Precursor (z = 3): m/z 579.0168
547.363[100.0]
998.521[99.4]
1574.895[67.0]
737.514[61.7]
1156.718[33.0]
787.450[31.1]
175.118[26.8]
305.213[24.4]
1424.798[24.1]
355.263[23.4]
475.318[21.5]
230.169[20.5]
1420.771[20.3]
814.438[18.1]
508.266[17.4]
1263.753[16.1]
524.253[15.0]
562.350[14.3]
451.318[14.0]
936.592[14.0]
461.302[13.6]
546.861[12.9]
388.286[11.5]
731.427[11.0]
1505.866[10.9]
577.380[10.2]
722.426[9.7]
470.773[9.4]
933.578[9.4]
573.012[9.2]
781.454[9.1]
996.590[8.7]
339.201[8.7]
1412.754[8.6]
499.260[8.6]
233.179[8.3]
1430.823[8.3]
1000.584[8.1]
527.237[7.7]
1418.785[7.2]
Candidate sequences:
* [TMTpro]-K[TMTpro]PSPSASPTVR - confident
PTMs: a TMTpro tag on the N-terminus and a TMTpro tag on K1 | Calculated monoisotopic mass: 1734.0285 Da | Intensity explained: 34% | Cleavages seen: 5 of 10 | Organism: Mus musculus | Stretches of unproven order: P2-S3, P4-S7, P8-T9
Fragment annotation: y1 = 175.12 | whole tag = 305.21 | b3²⁺ = 461.30 | p-H2O³⁺ = 573.01 | b9-H2O²⁺ = 722.43 | b9²⁺ = 731.43 | b1 = 737.51 | y8 = 814.44 | y10 = 998.52 | b7 = 1263.75

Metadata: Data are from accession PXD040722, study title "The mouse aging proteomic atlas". This one is from Mus musculus. Sample conditions: strain: C57BL/6J; genotype: wild type; mixed in run: ages 6, 15, 24 and 30 months. Proteins were digested with trypsin. Source instrument: Orbitrap Fusion Lumos.